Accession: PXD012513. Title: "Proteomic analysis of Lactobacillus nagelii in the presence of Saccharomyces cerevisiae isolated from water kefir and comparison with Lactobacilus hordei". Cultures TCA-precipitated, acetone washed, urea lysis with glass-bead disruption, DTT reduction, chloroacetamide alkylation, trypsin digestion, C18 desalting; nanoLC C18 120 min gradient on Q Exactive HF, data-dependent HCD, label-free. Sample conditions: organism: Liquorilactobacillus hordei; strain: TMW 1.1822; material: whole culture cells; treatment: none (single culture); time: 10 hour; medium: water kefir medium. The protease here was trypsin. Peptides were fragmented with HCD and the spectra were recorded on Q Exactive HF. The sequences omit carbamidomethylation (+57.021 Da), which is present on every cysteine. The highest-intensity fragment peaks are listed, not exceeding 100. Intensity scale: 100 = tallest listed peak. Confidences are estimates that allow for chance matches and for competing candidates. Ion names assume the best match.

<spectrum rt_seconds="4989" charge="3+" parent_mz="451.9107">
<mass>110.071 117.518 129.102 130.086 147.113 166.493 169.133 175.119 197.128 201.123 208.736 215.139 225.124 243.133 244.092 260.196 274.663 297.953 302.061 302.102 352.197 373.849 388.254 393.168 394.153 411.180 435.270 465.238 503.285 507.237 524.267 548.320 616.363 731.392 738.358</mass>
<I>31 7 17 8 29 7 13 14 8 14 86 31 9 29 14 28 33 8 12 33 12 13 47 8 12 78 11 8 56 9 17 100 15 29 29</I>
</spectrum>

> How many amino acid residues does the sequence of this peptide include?
Residue count: 12.

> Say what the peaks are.
ion	m/z
H immonium	110.071
y1-H2O	129.102
y1-NH3	130.086
y1	147.113
int(DGA)	244.092
y2	260.196
y4	388.254
b3-H2O	393.168
b3	411.180
y5	503.285
b4	524.267
y6	616.363
y7	731.392
b6	738.358

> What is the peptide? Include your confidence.
CLHLVDLDGALK (secure)